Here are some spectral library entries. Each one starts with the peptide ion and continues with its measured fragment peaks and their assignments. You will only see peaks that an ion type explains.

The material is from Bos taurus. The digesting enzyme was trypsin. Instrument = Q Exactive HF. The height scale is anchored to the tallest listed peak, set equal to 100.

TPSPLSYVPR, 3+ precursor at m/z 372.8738
[86.10,100] imm. L/I
[272.17,42] y2
[175.12,40] y1
[136.08,28] imm. Y
[371.24,19] y3
[621.34,16] y5
[534.30,14] y4
[199.11,8] b2
[255.15,8] y2-NH3
[383.20,7] b4
[565.29,6] b6-H2O
[496.28,5] b5
Certainty: 99%

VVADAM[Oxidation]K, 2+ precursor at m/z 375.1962
[72.08,100] imm. V
[171.15,79] a2
[147.11,46] y1
[551.25,30] y5
[129.10,30] y1-H2O
[487.25,26] y5-CH4SO
[199.14,20] b2
[84.08,17] imm. K-NH3
[130.09,10] y1-NH3
[365.18,10] y3
[294.15,6] y2
[258.11,6] ADA internal
[301.19,5] y3-CH4SO
[650.31,5] y6
[88.04,4] imm. D
[405.14,4] ADAM[Oxidation] internal
[480.21,4] y4
[416.21,2] y4-CH4SO
[230.15,2] y2-CH4SO
Certainty: 99%

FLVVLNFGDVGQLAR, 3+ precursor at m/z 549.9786
[120.08,100] imm. F
[544.32,82] y5
[233.16,31] a2
[261.16,26] b2
[815.43,23] y8
[643.39,22] y6
[360.23,22] b3
[175.12,21] y1
[758.41,19] y7
[359.24,15] y3
[487.30,13] y4
[246.16,13] y2
[459.30,11] b4
[199.14,9] VV internal
[185.16,9] LV-CO internal
[228.13,8] LN internal
[586.32,7] y11-H2O++
[962.50,7] y9
[213.16,6] LV internal
[434.17,6] NFGD internal
[342.21,6] b3-H2O
[320.12,5] FGD internal
[1076.55,5] y10
[572.39,5] b5
[431.30,5] a4
[327.20,5] VLN internal
[205.10,5] FG internal
[171.15,4] VV-CO internal
[474.27,4] VLNF internal
[262.12,4] NF internal
[234.12,4] NF-CO internal
[669.40,4] b6-NH3
[527.29,4] y5-NH3
Certainty: 99%